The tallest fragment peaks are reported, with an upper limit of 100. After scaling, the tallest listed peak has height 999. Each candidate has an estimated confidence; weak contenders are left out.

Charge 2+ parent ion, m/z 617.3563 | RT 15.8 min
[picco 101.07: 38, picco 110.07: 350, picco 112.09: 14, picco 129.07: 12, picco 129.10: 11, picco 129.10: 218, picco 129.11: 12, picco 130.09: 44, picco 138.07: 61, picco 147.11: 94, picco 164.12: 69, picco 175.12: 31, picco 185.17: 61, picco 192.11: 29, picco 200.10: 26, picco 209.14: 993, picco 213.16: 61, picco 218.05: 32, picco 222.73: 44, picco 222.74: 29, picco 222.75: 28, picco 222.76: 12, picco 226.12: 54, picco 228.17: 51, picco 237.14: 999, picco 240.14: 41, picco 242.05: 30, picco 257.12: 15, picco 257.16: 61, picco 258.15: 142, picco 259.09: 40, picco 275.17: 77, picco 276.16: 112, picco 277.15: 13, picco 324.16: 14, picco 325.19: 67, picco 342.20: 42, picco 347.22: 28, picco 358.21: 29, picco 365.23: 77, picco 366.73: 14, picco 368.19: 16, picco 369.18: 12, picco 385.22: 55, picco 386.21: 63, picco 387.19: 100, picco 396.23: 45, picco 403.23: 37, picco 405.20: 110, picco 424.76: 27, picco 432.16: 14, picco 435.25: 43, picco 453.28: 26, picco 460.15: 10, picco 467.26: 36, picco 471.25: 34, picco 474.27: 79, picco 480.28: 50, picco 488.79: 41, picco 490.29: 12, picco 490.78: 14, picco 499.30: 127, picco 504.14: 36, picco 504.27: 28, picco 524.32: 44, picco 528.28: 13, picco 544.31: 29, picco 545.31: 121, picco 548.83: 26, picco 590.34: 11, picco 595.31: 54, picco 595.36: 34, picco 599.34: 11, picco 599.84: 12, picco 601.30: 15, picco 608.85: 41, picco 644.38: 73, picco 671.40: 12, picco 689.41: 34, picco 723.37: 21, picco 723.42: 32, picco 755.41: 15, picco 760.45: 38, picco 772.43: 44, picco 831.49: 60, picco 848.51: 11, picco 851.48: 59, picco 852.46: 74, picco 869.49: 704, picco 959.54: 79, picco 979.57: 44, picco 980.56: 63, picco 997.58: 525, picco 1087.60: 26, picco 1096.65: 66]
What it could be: {"HVKPQVAAQQK": 0.99}
Formula: C54H92N18O15
Precursor error: -0.7 ppm
Share of listed intensity explained: 79%
Bond coverage: 10 of 10
Protein match: Villin-1 (VIL1, P09327)
Position in protein: 381-391
Neutral mass: 1232.698 Da
Fragment ions: imm Q 101.07; imm H 110.07; y(1)-H2O 129.10; y(1)-NH3 130.09; y(1) 147.11; internal AQ 200.10; a(2) 209.14; internal PQ 226.12; internal VK 228.17; b(2) 237.14; internal QQ 257.12; y(2)-H2O 257.16; y(2)-NH3 258.15; y(2) 275.17; internal PQV 325.19; b(3)-H2O 347.22; b(3) 365.23; y(3)-H2O 385.22; y(3)-NH3 386.21; internal PQVA 396.23; y(3) 403.23; y(8)++ 435.25; internal VKPQ 453.28; internal PQVAA 467.26; y(4) 474.27; b(9)++ 480.28; y(9)-NH3++ 490.78; y(9)++ 499.30; y(5)-NH3 528.28; b(10)++ 544.31; y(5) 545.31; y(10)++ 548.83; b(5) 590.34; prec-NH3++ 608.85; y(6) 644.38; b(6)-H2O 671.40; b(6) 689.41; y(7)-NH3 755.41; b(7) 760.45; y(7) 772.43; b(8) 831.49; y(8)-NH3 852.46; y(8) 869.49; b(9) 959.54; y(9)-NH3 980.56; y(9) 997.58; b(10) 1087.60; y(10) 1096.65

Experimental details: Organism(s): Homo sapiens. Experimental condition: material: kidney tissue; method: LC-MS/MS, Q Exactive HF. For these spectra the fragmentation method was HCD.